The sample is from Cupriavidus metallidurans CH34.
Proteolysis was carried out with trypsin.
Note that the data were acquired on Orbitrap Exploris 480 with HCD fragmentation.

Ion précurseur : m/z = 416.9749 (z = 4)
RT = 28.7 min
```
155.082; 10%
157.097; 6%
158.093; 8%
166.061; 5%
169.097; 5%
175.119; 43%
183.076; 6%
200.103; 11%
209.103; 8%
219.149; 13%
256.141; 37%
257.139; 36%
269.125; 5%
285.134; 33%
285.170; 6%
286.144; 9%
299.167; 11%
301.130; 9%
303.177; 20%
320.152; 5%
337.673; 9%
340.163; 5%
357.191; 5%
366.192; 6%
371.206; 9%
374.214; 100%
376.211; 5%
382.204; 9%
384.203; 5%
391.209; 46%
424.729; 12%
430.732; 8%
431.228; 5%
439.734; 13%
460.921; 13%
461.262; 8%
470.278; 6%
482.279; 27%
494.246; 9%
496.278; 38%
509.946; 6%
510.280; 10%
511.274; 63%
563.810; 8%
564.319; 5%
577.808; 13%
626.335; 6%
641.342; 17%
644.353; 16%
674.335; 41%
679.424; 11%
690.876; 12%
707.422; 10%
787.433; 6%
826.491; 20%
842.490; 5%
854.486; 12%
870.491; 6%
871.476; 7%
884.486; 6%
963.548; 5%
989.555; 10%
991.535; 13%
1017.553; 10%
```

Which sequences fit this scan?
* HFVGRPSPIYHAQR, 99%

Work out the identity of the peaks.
157.097 [internal VG], 158.093 [y1-NH3], 175.119 [y1], 200.103 [internal AQ], 209.103 [internal HA], 256.141 [y4++], 257.139 [a2], 285.134 [b2], 285.170 [y2-H2O], 299.167 [b5++], 301.130 [internal YH], 303.177 [y2], 337.673 [y5++], 357.191 [y3-NH3], 366.192 [b3-H2O], 374.214 [y3], 382.204 [b7-H2O++], 384.203 [b3], 391.209 [b7++], 430.732 [b8-H2O++], 431.228 [b11+++], 439.734 [b8++], 460.921 [y12+++], 494.246 [y4-NH3], 496.278 [b9++], 509.946 [y13+++], 510.280 [y13+++ isotope], 511.274 [y4], 577.808 [b10++], 641.342 [y11++], 674.335 [y5], 690.876 [y12++]

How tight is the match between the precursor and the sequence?
The error is +0.6 ppm, given a calculated m/z of 416.9747.

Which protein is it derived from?
Tryptophan synthase beta chain (trpB, Q1LKI2), residues 63 to 76.